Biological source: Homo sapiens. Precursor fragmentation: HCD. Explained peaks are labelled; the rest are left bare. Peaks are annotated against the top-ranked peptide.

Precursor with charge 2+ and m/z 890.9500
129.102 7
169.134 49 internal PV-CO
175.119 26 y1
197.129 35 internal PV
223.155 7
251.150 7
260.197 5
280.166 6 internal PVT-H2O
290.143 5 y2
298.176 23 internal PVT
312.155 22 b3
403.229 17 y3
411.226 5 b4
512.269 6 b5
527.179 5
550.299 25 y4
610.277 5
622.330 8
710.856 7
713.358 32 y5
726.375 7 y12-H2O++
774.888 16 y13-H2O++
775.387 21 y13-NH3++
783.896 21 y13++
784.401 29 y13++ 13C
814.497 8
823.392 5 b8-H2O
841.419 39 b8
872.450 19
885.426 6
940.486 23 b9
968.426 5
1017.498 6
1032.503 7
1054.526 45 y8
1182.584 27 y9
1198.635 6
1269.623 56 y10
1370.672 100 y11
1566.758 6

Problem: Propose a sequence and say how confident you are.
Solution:
- VDPVTSQNVQYFLDR (confident, 99%)

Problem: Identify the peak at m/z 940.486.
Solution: m/z 940.486 is b9: the first 9 residues (VDPVTSQNV), charge 1+.

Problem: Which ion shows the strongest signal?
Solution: Ion y11 is the peak at m/z 1370.672: the last 11 residues (TSQNVQYFLDR), charge 1+.

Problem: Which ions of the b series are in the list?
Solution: b3, b4, b5, b8 and b9.

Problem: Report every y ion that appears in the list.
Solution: y1, y2, y3, y4, y5, y8, y9, y10, y11 and y13.